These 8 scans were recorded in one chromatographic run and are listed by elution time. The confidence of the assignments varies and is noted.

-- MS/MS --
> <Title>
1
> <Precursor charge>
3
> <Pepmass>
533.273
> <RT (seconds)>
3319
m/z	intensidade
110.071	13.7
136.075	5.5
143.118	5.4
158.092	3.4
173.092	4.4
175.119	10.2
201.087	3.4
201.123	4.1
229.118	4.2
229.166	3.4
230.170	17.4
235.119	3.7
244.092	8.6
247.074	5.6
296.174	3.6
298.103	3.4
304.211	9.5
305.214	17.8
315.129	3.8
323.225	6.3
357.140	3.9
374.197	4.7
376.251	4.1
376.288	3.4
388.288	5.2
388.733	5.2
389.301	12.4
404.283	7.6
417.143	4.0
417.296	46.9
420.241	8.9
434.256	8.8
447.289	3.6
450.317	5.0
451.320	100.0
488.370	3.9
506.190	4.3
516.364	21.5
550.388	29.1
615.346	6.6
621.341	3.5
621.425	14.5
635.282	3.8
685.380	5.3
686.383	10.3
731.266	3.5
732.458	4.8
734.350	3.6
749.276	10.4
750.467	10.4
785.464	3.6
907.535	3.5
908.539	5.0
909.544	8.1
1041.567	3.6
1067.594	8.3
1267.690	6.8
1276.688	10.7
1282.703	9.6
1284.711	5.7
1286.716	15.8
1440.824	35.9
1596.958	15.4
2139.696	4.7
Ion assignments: {"451.320": "y1 +K(+304.21)", "550.388": "y2 +V", "621.425": "y3 +A", "750.467": "y4 +E", "247.074": "b2 +MD", "506.190": "b5 +STA", "749.276": "b7 +NE", "732.458": "y4-H2O", "417.143": "b4-H2O", "731.266": "b7-H2O", "315.129": "ANE internal", "305.214": "intact tag"}
Candidate sequences: {"MDSTANEVEAVK(+304.21)": "99%"}
Mods: a TMTpro tag on K12
Elemental formula: C60[13C]7H113N15[15N]2O25S
Explained intensity: 33%
Bond coverage: 7 of 11
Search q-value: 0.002
Organism: Mus musculus
Observed mass: 1596.797 Da
Order not shown by the fragments: M1-D2, S3-A5, N6-E7

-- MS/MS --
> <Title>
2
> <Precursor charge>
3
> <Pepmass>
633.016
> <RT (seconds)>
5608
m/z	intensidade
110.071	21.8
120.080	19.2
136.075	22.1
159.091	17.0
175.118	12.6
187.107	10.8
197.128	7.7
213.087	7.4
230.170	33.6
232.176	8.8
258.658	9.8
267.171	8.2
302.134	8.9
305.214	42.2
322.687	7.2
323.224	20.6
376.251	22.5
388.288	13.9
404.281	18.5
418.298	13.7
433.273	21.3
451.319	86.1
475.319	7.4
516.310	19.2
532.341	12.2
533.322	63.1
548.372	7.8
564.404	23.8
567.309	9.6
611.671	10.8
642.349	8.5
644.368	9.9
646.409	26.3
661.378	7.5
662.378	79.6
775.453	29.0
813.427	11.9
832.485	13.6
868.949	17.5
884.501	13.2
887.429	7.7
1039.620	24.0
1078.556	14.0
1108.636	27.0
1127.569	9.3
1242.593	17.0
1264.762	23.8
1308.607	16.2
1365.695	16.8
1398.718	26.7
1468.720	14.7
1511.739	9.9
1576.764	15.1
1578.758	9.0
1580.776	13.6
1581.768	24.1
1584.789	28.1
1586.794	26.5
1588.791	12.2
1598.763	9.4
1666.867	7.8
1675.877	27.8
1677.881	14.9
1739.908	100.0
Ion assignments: no ion series assigned
Candidate sequences: no confident match
Observed mass: 1896.026 Da

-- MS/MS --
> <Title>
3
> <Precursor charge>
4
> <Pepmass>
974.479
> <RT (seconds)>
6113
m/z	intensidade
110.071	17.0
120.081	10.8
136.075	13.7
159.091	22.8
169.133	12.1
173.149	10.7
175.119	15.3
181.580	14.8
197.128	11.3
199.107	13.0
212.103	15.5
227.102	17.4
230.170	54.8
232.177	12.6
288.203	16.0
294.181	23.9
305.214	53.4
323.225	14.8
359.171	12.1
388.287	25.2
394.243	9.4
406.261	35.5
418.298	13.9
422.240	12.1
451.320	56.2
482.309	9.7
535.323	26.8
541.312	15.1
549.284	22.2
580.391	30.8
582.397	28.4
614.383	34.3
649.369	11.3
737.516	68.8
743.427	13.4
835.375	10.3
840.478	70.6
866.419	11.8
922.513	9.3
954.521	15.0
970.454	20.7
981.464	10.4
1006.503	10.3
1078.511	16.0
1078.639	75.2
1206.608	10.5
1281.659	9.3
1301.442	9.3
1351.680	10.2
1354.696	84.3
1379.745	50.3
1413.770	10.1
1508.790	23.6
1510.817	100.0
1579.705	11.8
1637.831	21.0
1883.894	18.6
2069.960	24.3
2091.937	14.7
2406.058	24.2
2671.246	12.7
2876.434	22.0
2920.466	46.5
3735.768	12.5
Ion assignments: no ion series assigned
Candidate sequences: unidentified
Observed mass: 3893.887 Da

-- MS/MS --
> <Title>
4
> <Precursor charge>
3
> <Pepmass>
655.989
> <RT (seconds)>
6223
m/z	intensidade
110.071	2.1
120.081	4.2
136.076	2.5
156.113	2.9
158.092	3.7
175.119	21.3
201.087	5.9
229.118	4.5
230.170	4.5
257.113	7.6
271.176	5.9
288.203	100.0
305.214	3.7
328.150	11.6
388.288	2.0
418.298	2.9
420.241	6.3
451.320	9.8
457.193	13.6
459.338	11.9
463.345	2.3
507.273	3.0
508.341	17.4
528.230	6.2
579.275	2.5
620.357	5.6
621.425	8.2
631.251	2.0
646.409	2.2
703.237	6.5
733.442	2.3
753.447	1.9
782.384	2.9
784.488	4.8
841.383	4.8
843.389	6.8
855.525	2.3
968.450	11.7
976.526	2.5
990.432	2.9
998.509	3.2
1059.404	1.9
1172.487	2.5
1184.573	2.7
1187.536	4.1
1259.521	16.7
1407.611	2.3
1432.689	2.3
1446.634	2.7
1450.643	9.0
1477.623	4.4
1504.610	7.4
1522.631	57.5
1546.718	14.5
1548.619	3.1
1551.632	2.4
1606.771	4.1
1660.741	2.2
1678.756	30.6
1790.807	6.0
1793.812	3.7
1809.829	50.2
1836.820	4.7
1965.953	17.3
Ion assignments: {"175.119": "y1 +R", "288.203": "y2 +L", "782.384": "y6", "968.450": "y8 +GE", "1546.718": "y13", "420.241": "b1 +(+304.21)-D", "507.273": "b2 +S", "620.357": "b3 +L", "733.442": "b4 +L", "998.509": "b6 +QD(+21.98)", "1184.573": "b8 +GE", "1432.689": "b10 +FT", "1678.756": "b12 +MD", "158.092": "y1-NH3", "271.176": "y2-NH3", "1660.741": "b12-H2O", "1965.953": "p", "120.081": "Imm-F", "305.214": "intact tag"}
Candidate sequences: {"(+304.21)-DSLLQDGEFTMDLR with a sodium ion in place of a proton (+21.982 Da); the site is not settled": "90%"}
Organism: Mus musculus
Observed mass: 1964.945 Da

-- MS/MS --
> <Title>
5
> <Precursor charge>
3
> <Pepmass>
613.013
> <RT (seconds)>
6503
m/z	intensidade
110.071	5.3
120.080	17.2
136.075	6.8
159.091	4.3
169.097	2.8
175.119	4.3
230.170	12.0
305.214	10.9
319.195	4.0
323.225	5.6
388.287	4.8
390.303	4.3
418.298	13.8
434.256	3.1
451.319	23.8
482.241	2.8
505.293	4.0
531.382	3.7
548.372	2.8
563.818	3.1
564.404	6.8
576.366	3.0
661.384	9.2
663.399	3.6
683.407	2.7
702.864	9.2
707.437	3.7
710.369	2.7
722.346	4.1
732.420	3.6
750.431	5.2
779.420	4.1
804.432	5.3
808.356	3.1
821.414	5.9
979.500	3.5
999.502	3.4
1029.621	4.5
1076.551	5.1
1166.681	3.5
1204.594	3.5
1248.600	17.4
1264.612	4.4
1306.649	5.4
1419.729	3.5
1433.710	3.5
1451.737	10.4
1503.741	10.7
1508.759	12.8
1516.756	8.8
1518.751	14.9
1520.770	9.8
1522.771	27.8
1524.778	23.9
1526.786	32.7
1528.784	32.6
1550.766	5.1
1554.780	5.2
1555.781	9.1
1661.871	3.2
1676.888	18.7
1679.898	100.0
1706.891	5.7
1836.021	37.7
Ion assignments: {"451.319": "y1 +K(+304.21)", "683.407": "y3 +MT", "482.241": "y5²⁺ +E(+21.98)E", "1306.649": "y8 +TLE", "1419.729": "y9 +I", "710.369": "y9²⁺", "418.298": "b1 +(+304.21)-L", "531.382": "b2 +I", "390.303": "a1", "305.214": "intact tag"}
Candidate sequences: {"(+304.21)-LITLEEEMTK(+304.21), carrying a sodium ion in place of a proton (+21.982 Da) at an undetermined site": "40%", "something else": "60%"}
Observed mass: 1836.017 Da

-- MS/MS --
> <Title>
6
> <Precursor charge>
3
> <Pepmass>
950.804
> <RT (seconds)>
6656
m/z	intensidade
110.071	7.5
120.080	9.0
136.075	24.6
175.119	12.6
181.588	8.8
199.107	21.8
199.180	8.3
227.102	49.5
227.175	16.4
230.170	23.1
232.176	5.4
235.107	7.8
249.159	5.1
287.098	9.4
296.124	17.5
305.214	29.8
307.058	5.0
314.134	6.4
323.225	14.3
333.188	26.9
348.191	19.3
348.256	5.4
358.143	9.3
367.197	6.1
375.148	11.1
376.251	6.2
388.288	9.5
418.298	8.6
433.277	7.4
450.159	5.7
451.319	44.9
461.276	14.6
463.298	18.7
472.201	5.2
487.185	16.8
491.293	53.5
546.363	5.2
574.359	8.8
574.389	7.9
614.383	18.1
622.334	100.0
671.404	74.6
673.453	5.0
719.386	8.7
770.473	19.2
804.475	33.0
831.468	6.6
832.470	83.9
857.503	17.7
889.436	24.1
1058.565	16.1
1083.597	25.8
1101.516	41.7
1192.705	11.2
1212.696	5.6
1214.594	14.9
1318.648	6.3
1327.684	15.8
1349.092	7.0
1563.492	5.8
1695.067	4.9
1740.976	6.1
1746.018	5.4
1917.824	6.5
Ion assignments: {"451.319": "y1 +K(+304.21)", "614.383": "y2 +Y", "671.404": "y3 +G", "770.473": "y4 +V", "857.503": "y5 +S", "1083.597": "y7 +PE", "491.293": "b1 +(+304.21)-W", "622.334": "b2 +M", "719.386": "b3 +P", "832.470": "b4 +L", "1058.565": "b6 +PE", "1318.648": "b8 +ME", "463.298": "a1", "804.475": "a4", "199.107": "PE-CO internal", "227.102": "PE internal", "287.098": "N(+0.98)GN internal", "296.124": "PES-H2O internal", "314.134": "PES internal", "358.143": "PEM internal", "450.159": "YN(+0.98)GN internal", "487.185": "PEME internal", "136.075": "Imm-Y", "305.214": "intact tag"}
Candidate sequences: {"(+304.21)-WMPLPEMEYN(+0.98)GNPESVGYK(+304.21)": "80%", "(+304.21)-WMPLPEMEYNGN(+0.98)PESVGYK(+304.21)": "10%"}
Organism: Mus musculus
Observed mass: 2849.390 Da

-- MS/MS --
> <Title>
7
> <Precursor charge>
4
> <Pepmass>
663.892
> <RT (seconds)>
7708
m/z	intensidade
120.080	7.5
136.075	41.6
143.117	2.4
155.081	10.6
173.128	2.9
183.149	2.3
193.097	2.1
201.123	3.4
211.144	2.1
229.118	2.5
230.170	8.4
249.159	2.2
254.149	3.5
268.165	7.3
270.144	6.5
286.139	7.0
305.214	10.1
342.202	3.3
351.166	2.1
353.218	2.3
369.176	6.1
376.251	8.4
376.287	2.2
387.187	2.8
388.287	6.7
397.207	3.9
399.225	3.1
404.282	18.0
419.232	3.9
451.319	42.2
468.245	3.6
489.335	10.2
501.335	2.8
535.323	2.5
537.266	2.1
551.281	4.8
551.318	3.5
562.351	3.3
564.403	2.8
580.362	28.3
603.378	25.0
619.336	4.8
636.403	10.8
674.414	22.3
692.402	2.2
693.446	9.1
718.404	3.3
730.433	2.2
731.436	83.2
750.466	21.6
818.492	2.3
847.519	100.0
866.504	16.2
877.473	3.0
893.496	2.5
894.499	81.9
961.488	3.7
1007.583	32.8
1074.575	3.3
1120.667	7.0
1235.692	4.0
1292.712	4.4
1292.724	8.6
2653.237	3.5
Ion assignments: {"451.319": "y1 +K(+304.21)", "580.362": "y2 +E", "693.446": "y3 +L", "750.466": "y4 +G", "847.519": "y5 +P", "376.251": "b1 +(+304.21)-A", "489.335": "b2 +L", "603.378": "b3 +N", "674.414": "b4 +A", "731.436": "b5 +G", "894.499": "b6 +Y", "1007.583": "b7 +I", "1120.667": "b8 +L", "1235.692": "b9 +N(+0.98)", "1292.712": "b10 +G", "562.351": "y2-H2O", "877.473": "b6-NH3", "866.504": "a6", "155.081": "PG internal", "173.128": "TV-CO internal", "183.149": "IP-CO internal", "201.123": "TV internal", "211.144": "IP internal", "229.118": "LN(+0.98) internal", "268.165": "IPG internal", "286.139": "LN(+0.98)G internal", "342.202": "ILN(+0.98) internal", "387.187": "N(+0.98)GLT internal", "397.207": "PGLE internal", "399.225": "ILN(+0.98)G internal", "136.075": "Imm-Y", "305.214": "intact tag"}
Candidate sequences: {"(+304.21)-ALNAGYILN(+0.98)GLTVSIPGLEK(+304.21)": "90%"}
Mods: a TMTpro tag on the N-terminus, deamidation on N9 and a TMTpro tag on K20
Elemental formula: C109[13C]14H204N24[15N]4O35
Explained intensity: 81%
Bond coverage: 15 of 19
Organism: Mus musculus
Observed mass: 2651.539 Da
Order not shown by the fragments: L11-I15

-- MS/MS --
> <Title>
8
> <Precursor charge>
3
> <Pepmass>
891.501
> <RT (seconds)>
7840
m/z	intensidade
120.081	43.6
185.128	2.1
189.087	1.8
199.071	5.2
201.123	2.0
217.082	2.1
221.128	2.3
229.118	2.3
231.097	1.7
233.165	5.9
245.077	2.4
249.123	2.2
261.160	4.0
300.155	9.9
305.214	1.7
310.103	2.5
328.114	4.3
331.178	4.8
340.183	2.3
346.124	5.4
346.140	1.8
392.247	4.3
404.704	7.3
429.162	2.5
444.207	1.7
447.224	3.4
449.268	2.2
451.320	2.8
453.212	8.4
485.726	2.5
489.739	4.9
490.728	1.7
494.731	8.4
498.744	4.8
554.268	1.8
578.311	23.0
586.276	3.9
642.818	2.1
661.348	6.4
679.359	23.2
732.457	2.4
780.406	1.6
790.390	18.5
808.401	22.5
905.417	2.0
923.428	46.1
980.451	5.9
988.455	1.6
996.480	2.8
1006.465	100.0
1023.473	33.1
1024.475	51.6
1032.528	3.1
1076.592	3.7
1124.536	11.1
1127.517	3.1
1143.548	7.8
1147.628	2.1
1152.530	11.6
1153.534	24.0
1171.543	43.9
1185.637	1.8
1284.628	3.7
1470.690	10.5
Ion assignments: {"732.457": "b4", "1076.592": "b7 +TNE", "1147.628": "b8 +A", "305.214": "intact tag"}
Candidate sequences: {"(+304.21)-LSVQTNEAILLALYEAVHLN(+0.98)R": "20%", "(+304.21)-LSVQTNEAILLALYEAVHLNR picked at isotope +1": "15%", "something else": "65%"}
Either deamidation, or the instrument picked a heavier isotope.
Observed mass: 2671.481 Da

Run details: Sample source (organism): Mus musculus. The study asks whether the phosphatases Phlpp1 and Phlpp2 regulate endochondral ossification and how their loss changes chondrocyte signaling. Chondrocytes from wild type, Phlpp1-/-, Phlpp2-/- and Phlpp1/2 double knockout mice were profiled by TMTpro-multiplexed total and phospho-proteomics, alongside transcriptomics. Sample conditions: material: chondrocytes; extract: total protein (unenriched); fraction: 06. The peptides result from digestion with trypsin. Recorded on Orbitrap Fusion Lumos.